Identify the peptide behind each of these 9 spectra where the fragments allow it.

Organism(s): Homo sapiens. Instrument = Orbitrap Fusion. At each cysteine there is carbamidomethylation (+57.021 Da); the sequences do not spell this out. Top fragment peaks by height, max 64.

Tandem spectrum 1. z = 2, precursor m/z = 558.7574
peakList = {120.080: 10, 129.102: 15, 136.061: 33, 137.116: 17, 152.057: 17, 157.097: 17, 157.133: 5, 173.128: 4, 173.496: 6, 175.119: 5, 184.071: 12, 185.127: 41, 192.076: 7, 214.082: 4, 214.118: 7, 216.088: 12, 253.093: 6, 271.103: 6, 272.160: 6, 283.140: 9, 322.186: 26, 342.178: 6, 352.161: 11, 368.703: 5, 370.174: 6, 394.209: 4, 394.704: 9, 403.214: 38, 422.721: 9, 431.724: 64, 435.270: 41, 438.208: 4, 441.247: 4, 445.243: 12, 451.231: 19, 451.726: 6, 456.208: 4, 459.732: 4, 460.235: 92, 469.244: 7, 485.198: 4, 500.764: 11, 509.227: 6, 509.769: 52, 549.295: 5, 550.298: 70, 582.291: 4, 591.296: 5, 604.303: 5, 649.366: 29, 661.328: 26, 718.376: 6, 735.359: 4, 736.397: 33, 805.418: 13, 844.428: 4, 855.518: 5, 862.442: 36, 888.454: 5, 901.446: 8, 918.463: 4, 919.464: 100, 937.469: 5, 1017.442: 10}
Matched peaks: 185.127 -> y1 +R[+10.0083]; 322.186 -> y2 +H; 435.270 -> y3 +L; 550.298 -> y4 +D; 649.366 -> y5 +V; 736.397 -> y6 +S; 368.703 -> y6 2+; 1017.442 -> y9 +GGS[+79.9663]; 509.227 -> y9 2+; 157.097 -> b2 +VG; 214.118 -> b3 +G; 805.418 -> y7-H3PO4; 403.214 -> y7-H3PO4 2+; 862.442 -> y8-H3PO4; 431.724 -> y8-H3PO4 2+; 919.464 -> y9-H3PO4; 460.235 -> y9-H3PO4 2+; 283.140 -> b4-H3PO4; 370.174 -> b5-H3PO4; 469.244 -> b6-H3PO4; 129.102 -> a2; 509.769 -> precursor-H3PO4 2+
Candidate: VGGS[+79.9663]SVDLHR[+10.0083]
Assignment confidence: very high

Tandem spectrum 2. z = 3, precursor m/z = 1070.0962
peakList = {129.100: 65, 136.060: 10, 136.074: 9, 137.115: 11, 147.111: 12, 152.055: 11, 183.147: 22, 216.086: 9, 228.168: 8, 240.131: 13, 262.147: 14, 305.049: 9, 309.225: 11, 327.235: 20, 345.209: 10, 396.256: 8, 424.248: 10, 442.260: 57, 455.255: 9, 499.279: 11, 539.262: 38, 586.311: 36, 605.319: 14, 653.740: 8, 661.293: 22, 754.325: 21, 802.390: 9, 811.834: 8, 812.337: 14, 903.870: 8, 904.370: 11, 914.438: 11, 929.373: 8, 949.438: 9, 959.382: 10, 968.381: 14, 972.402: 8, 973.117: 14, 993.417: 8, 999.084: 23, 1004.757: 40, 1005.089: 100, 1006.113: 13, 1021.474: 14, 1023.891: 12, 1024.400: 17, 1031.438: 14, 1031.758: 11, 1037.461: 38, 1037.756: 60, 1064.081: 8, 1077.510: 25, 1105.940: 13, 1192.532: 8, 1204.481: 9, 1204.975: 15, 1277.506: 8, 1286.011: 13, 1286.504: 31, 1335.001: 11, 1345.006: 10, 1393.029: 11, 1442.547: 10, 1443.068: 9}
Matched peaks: 147.111 -> y1 +K; 345.209 -> y3 +PT; 499.279 -> y5 +GP; 586.311 -> y6 +S; 1077.510 -> y10; 539.262 -> y10 2+; 1192.532 -> y11 +D; 661.293 -> y12 2+ +E; 754.325 -> y14 2+ +AD; 811.834 -> y15 2+ +D; 228.168 -> b2 +KV; 327.235 -> b3 +V; 442.260 -> b4 +D; 605.319 -> b5 +Y; 129.100 -> y1-H2O; 903.870 -> y17-H3PO4 2+; 968.381 -> y18-H3PO4 2+; 1105.940 -> y20-H3PO4 2+; 309.225 -> b3-H2O; 424.248 -> b4-H2O; 802.390 -> b7-H3PO4; 1335.001 -> b23-H3PO4 2+; 1064.081 -> precursor-H2O 3+; 136.074 -> immonium Y; 812.337 -> y15 2+ isotope; 904.370 -> y17-H3PO4 2+ isotope
Candidate: KVVDYS[+79.9663]QFQES[+79.9663]DDADEDYGRDSGPPTK
Assignment confidence: very high

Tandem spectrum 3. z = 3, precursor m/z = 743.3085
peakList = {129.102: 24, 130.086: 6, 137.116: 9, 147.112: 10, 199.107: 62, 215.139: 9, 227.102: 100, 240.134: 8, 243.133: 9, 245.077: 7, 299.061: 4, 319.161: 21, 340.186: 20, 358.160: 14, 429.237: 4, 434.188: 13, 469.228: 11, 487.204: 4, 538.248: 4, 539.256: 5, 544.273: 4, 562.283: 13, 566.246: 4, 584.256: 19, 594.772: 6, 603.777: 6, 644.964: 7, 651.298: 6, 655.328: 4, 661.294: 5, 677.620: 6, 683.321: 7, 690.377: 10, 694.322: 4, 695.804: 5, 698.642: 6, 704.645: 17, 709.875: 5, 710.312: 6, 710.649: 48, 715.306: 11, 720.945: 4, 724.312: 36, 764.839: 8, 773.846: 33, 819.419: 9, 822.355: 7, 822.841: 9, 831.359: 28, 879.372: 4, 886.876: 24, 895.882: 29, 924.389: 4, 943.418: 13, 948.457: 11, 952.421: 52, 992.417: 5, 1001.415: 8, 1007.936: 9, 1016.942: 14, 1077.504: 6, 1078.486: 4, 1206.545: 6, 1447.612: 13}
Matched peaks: 147.112 -> y1 +K; 319.161 -> y3 +GD; 434.188 -> y4 +D; 562.283 -> y5 +K; 690.377 -> y6 +K; 819.419 -> y7 +E; 948.457 -> y8 +E; 1077.504 -> y9 +E; 539.256 -> y9 2+; 1206.545 -> y10 +E; 603.777 -> y10 2+; 661.294 -> y11 2+ +D; 822.841 -> y14 2+ +VGS[+79.9663]; 1001.415 -> y17 2+ +IED; 227.102 -> b2 +PE; 340.186 -> b3 +I; 469.228 -> b4 +E; 584.256 -> b5 +D; 683.321 -> b6 +V; 129.102 -> y1-H2O; 130.086 -> y1-NH3; 544.273 -> y5-H2O; 594.772 -> y10-H2O 2+; 695.804 -> y12-H3PO4 2+; 1447.612 -> y13-H3PO4; 724.312 -> y13-H3PO4 2+; 773.846 -> y14-H3PO4 2+; 831.359 -> y15-H3PO4 2+; 895.882 -> y16-H3PO4 2+; 952.421 -> y17-H3PO4 2+; 1016.942 -> y18-H3PO4 2+; 566.246 -> b5-H2O; 924.389 -> b9-H3PO4; 992.417 -> b18-H3PO4 2+; 199.107 -> a2; 655.328 -> a6; 710.649 -> precursor-H3PO4 3+; 215.139 -> int(EI-CO); 243.133 -> int(EI); 245.077 -> int(ED); 358.160 -> int(IED); 487.204 -> int(EIED)
Candidate: PEIEDVGS[+79.9663]DEEEEKKDGDK
Assignment confidence: very high

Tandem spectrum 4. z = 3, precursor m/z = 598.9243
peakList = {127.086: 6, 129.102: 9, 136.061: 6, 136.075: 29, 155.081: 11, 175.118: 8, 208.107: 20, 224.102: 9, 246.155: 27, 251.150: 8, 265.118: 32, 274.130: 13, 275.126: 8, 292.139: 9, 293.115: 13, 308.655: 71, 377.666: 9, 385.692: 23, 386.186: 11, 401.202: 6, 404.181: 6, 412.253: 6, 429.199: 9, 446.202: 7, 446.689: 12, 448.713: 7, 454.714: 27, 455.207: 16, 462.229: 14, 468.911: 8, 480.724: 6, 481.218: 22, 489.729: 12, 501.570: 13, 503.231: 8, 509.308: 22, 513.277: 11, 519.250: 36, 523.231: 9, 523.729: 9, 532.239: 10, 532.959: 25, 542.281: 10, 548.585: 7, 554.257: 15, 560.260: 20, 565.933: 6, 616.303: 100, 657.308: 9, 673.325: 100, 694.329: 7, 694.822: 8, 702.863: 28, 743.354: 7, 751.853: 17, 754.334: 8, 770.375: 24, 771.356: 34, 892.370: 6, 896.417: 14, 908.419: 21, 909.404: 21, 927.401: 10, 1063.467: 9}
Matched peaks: 175.118 -> y1 +R; 246.155 -> y2 +A; 462.229 -> y4 +SE; 519.250 -> y5 +G; 616.303 -> y6 +P; 308.655 -> y6 2+; 673.325 -> y7 +G; 770.375 -> y8 +P; 385.692 -> y8 2+; 155.081 -> b2 +GP; 292.139 -> b3 +H; 429.199 -> b4 +H; 542.281 -> b5 +L; 657.308 -> b6 +D; 771.356 -> b7 +N; 274.130 -> b3-H2O; 377.666 -> b7-NH3 2+; 927.401 -> b9-H3PO4; 127.086 -> a2; 401.202 -> a4; 743.354 -> a7; 251.150 -> int(HL); 275.126 -> int(HH); 503.231 -> int(HHLD)
Candidate: GPHHLDNSS[+79.9663]PGPGSEAR
Assignment confidence: low
Other possibilities: GPHHLDNS[+79.9663]SPGPGSEAR - very low
Localization is not certain.

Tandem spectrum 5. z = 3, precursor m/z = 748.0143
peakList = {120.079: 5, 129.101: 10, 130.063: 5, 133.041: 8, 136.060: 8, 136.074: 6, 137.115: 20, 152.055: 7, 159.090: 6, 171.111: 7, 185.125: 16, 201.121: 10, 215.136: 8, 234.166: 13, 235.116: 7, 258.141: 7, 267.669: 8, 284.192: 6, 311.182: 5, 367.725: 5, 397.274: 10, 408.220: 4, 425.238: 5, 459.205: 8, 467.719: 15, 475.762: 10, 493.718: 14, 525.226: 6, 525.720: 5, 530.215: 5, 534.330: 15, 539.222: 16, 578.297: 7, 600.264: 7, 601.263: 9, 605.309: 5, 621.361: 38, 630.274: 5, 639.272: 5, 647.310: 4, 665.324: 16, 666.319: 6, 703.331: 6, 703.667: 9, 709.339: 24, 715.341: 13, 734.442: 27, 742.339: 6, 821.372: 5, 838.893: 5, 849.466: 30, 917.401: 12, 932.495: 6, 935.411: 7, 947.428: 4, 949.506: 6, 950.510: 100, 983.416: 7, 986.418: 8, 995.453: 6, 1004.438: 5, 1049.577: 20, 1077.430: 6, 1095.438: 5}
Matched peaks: 185.125 -> y1 +R[+10.0083]; 284.192 -> y2 +V; 397.274 -> y3 +L; 534.330 -> y4 +H; 267.669 -> y4 2+; 621.361 -> y5 +S; 311.182 -> y5 2+; 734.442 -> y6 +I; 367.725 -> y6 2+; 849.466 -> y7 +D; 425.238 -> y7 2+; 950.510 -> y8 +T; 475.762 -> y8 2+; 1049.577 -> y9 +V; 605.309 -> y10 2+ +C; 234.166 -> b2 +K[+8.0142]P; 578.297 -> b6; 665.324 -> b7 +S; 932.495 -> y8-H2O; 647.310 -> b7-H2O; 821.372 -> b9-H3PO4; 935.411 -> b10-H3PO4; 1095.438 -> b11-H3PO4; 715.341 -> precursor-H3PO4 3+; 201.121 -> int(VT); 133.041 -> immonium C(cam); 666.319 -> b7 isotope
Candidate: K[+8.0142]PTDGASSS[+79.9663]NCVTDISHLVR[+10.0083]
Assignment confidence: low
Other possibilities: K[+8.0142]PTDGASS[+79.9663]SNCVTDISHLVR[+10.0083] - low; K[+8.0142]PTDGAS[+79.9663]SSNCVTDISHLVR[+10.0083] - very low
Localization is not certain.

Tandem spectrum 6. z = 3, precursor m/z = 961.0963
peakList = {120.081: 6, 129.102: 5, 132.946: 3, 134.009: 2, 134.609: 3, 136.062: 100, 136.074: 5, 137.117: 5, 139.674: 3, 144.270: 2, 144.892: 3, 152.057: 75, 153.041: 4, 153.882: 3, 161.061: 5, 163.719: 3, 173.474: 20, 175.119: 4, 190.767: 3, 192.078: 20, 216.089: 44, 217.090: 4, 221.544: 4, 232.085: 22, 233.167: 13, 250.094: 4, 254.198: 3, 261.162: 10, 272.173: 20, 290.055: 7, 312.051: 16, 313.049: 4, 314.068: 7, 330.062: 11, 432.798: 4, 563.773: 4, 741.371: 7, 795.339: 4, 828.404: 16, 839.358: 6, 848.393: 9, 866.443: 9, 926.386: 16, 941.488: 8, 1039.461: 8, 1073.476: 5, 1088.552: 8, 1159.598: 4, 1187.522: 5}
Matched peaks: none
Candidate: unknown

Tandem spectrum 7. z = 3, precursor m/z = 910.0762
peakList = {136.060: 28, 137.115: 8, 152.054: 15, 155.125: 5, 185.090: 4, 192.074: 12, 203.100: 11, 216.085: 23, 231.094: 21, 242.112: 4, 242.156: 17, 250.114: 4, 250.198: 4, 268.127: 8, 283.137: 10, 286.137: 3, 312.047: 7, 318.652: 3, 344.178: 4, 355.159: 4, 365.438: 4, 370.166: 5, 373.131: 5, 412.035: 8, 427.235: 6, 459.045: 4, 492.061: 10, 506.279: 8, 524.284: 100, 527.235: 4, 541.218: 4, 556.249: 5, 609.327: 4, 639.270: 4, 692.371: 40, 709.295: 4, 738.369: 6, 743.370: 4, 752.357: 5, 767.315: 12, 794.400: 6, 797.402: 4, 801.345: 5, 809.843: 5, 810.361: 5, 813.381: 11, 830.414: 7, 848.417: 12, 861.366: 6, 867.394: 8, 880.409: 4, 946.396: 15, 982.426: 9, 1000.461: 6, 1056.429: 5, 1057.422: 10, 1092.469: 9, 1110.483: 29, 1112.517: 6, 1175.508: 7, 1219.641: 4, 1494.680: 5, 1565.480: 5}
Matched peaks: 155.125 -> y1 +K[+8.0142]; 242.156 -> y2 +S; 427.235 -> y4 +GQ; 524.284 -> y5 +P; 692.371 -> y7 +PA; 946.396 -> y9 +SS[+79.9663]; 1175.508 -> y11 +TQ; 809.843 -> y16 2+; 231.094 -> b2 +TE; 344.178 -> b3 +I; 609.327 -> b5 +K[+8.0142]E; 738.369 -> b6 +E; 867.394 -> b7 +E; 982.426 -> b8 +D; 1110.483 -> b9 +Q; 137.115 -> y1-H2O; 506.279 -> y5-H2O; 848.417 -> y9-H3PO4; 1056.429 -> y10-H2O; 1057.422 -> y10-NH3; 709.295 -> y14-NH3 2+; 801.345 -> y16-NH3 2+; 1092.469 -> b9-H2O; 639.270 -> b11-NH3 2+; 203.100 -> a2; 185.090 -> int(PS); 250.198 -> int(IK[+8.0142]); 268.127 -> int(PST-H2O); 283.137 -> int(PGQ); 286.137 -> int(PST); 370.166 -> int(PGQS); 373.131 -> int(EDQ)
Candidate: TEIK[+8.0142]EEEDQPSTSATQSS[+79.9663]PAPGQSK[+8.0142]
Assignment confidence: high
Other possibilities: TEIK[+8.0142]EEEDQPSTSATQS[+79.9663]SPAPGQSK[+8.0142] - very low
Localization is not certain.

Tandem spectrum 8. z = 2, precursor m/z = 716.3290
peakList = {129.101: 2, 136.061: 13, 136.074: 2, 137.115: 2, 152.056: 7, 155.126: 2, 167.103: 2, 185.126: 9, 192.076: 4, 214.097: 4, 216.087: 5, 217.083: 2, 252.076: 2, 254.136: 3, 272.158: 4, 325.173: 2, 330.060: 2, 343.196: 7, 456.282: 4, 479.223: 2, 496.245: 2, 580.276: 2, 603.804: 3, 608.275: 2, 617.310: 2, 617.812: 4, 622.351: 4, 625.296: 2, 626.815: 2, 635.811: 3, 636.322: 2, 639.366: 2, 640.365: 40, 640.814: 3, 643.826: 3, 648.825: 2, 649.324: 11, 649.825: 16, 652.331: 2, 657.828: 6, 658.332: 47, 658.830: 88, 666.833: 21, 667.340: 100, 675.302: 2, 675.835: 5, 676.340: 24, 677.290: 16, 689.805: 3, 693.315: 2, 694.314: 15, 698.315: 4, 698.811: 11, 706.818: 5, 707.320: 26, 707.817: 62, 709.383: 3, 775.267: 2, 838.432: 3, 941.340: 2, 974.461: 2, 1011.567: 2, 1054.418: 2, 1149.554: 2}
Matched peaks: 185.126 -> y1 +R[+10.0083]; 272.158 -> y2 +S; 343.196 -> y3 +A; 456.282 -> y4 +L; 640.365 -> y6 +PS; 580.276 -> y10 2+; 496.245 -> b5; 625.296 -> b6 +E; 622.351 -> y6-H2O; 709.383 -> y7-H3PO4; 838.432 -> y8-H3PO4; 479.223 -> b5-NH3; 608.275 -> b6-NH3; 694.314 -> b7-H3PO4; 775.267 -> b7-NH3; 1149.554 -> b12-H3PO4; 667.340 -> precursor-H3PO4 2+; 707.320 -> precursor-H2O 2+; 707.817 -> precursor-NH3 2+
Candidate: QGSGR[+10.0083]ES[+79.9663]PSLASR[+10.0083]
Assignment confidence: very high

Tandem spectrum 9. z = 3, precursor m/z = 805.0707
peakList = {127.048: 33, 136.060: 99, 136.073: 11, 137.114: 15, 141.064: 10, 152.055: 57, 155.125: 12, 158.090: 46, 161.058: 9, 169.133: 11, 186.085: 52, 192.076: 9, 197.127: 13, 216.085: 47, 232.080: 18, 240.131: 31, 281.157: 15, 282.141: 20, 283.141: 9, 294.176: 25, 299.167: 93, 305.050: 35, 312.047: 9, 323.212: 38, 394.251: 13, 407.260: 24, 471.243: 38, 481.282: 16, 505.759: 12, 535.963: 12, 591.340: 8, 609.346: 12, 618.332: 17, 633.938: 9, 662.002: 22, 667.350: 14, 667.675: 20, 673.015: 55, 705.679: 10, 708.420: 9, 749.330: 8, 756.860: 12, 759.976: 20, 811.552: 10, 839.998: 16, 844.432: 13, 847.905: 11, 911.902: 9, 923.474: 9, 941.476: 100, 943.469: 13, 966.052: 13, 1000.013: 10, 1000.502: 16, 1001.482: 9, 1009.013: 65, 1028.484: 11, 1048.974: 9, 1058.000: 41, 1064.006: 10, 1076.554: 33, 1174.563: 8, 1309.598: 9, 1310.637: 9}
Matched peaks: 155.125 -> y1 +K[+8.0142]; 323.212 -> y3 +PA; 394.251 -> y4 +A; 481.282 -> y5 +S; 618.332 -> y6 +H; 844.432 -> y8 +PE; 941.476 -> y9 +P; 471.243 -> y9 2+; 1058.000 -> y20 2+; 705.679 -> y20 3+; 186.085 -> b2 +NA; 299.167 -> b3 +L; 137.114 -> y1-H2O; 923.474 -> y9-H2O; 505.759 -> y10-H3PO4 2+; 1309.598 -> y13-H3PO4; 1009.013 -> y20-H3PO4 2+; 281.157 -> b3-H2O; 282.141 -> b3-NH3; 1001.482 -> b19-H2O 2+; 158.090 -> a2; 169.133 -> int(PV-CO); 197.127 -> int(PV); 240.131 -> int(APA); 294.176 -> int(PPV); 407.260 -> int(LPPV); 609.346 -> int(PPVLTT); 283.141 -> b3-NH3 isotope
Candidate: NALPPVLTTVNGQS[+79.9663]PPEHSAPAK[+8.0142]
Assignment confidence: high